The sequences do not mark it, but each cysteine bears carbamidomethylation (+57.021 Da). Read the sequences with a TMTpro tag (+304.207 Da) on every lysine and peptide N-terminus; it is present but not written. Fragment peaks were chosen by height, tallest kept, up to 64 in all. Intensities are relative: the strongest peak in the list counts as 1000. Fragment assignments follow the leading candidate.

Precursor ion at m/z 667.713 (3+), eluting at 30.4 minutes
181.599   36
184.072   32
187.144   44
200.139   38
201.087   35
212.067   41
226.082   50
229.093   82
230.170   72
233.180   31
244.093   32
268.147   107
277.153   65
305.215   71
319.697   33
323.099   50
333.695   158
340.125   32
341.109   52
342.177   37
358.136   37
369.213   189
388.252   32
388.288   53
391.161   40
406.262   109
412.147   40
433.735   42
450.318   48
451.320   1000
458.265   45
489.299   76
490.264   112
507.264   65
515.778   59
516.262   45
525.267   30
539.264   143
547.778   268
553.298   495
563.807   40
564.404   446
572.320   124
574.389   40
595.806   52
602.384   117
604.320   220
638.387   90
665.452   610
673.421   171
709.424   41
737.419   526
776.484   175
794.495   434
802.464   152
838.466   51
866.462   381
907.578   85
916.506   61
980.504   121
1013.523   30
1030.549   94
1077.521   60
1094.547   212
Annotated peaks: 451.320 -> y1; 564.404 -> y2; 665.452 -> y3; 794.495 -> y4; 907.578 -> y5; 406.262 -> b1; 553.298 -> b2; 737.419 -> b4; 866.462 -> b5; 980.504 -> b6; 1094.547 -> b7; 776.484 -> y4-18; 489.299 -> b2-64; 602.384 -> b3-64; 673.421 -> b4-64; 802.464 -> b5-64; 916.506 -> b6-64; 1030.549 -> b7-64; 1077.521 -> b7-17; 638.387 -> a3; 709.424 -> a4; 838.466 -> a5; 201.087 -> internal-AE; 226.082 -> internal-EN-18; 229.093 -> internal-NN; 244.093 -> internal-EN; 340.125 -> internal-ENN-18; 342.177 -> internal-NNL; 358.136 -> internal-ENN; 305.215 -> cleaved tag
Assignment: TM(+15.99)LAENNLETLK
Est. probability: 99%
Mods: oxidation on M2
Calculated monoisotopic mass: 2000.1109 Da
Matched intensity: 70%
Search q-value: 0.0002
Protein match: Caspase-8 (Casp8, O89110)
Neutral mass: 2000.117 Da

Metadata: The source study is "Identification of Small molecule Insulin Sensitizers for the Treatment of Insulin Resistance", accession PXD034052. Sample source (organism): Mus musculus. Experimental condition: multiplex: pooled TMTpro-16plex channels of mixed experimental conditions. Proteins were proteolysed with trypsin. Fragmentation was carried out by HCD, with Orbitrap Eclipse as the instrument.